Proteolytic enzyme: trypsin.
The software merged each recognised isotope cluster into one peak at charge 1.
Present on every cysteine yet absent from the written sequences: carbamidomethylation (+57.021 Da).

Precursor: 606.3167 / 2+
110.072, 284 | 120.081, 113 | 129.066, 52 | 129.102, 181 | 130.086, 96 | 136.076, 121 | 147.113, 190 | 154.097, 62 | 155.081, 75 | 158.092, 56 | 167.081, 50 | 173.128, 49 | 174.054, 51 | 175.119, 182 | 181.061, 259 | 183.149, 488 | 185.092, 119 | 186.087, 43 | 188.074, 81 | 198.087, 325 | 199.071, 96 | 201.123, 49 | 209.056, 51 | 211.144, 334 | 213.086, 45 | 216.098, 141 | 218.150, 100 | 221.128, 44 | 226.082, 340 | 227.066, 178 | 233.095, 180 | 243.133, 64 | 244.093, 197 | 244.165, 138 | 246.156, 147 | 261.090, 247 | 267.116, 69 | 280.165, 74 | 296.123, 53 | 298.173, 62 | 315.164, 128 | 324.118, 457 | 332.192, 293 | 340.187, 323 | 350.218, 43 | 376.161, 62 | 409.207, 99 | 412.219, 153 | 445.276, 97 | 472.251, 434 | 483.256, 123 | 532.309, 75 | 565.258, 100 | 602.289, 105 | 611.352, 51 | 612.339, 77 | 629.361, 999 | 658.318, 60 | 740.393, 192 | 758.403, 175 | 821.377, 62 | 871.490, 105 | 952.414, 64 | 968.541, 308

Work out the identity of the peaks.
{"y1": 147.113, "y2": 218.150, "y3": 332.192, "y4": 445.276, "y5": 532.309, "y6": 629.361, "y7": 758.403, "y8": 871.490, "y9": 968.541, "b2": 244.093, "y1-H2O": 129.102, "y1-NH3": 130.086, "y2-NH3": 201.123, "y3-NH3": 315.164, "y6-H2O": 611.352, "y6-NH3": 612.339, "y7-H2O": 740.393, "b2-H2O": 226.082, "b2-NH3": 227.066, "b3-NH3": 324.118, "b5-H2O": 565.258, "a2": 216.098, "int NA-CO": 158.092, "int PS-H2O": 167.081, "int PL-CO": 183.149, "int PS": 185.092, "int NA": 186.087, "int PL": 211.144, "int DP": 213.086, "int LE": 243.133, "int PLE": 340.187, "int PSIN": 412.219, "int PSINA": 483.256}

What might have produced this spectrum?
QDPLEPSINAK - 0.99

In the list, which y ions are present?
y1, y2, y3, y4, y5, y6, y7, y8 and y9.

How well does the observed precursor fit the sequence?
By calculation the m/z is 606.3170, which means an error of -0.4 ppm.

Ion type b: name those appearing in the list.
b2.